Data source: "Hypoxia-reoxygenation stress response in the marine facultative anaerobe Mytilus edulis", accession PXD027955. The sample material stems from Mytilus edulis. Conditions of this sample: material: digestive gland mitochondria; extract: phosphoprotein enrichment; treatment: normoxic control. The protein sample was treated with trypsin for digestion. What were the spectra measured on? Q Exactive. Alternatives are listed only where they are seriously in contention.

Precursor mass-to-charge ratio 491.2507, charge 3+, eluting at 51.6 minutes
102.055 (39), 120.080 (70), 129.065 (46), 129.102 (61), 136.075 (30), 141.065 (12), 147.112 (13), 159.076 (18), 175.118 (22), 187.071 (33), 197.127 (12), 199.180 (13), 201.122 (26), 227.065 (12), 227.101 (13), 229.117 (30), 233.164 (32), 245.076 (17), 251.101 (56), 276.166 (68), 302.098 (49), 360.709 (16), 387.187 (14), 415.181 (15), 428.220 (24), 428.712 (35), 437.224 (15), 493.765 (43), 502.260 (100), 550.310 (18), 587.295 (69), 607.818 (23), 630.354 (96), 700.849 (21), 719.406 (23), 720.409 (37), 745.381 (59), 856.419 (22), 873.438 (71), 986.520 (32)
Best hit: AGEDLLQDKPETR - 0.99
Calculated monoisotopic mass: 1470.7314 Da
Backbone bonds with an ion: 11 of 12
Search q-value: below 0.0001
Species: Mytilus edulis
Neutral mass: 1470.730 Da
Interpreted peaks: 175.118 = y1 | 276.166 = y2 | 502.260 = y4 | 630.354 = y5 | 745.381 = y6 | 873.438 = y7 | 437.224 = y7++ | 986.520 = y8 | 493.765 = y8++ | 550.310 = y9++ | 607.818 = y10++ | 700.849 = y12++ | 129.065 = b2 | 856.419 = y7-NH3 | 428.220 = y7-H2O++ | 428.712 = y7-NH3++ | 159.076 = int GE-CO | 187.071 = int GE | 201.122 = int DL-CO | 227.065 = int ED-H2O | 227.101 = int PE | 229.117 = int DL | 245.076 = int ED | 302.098 = int GED | 415.181 = int GEDL | 102.055 = immonium E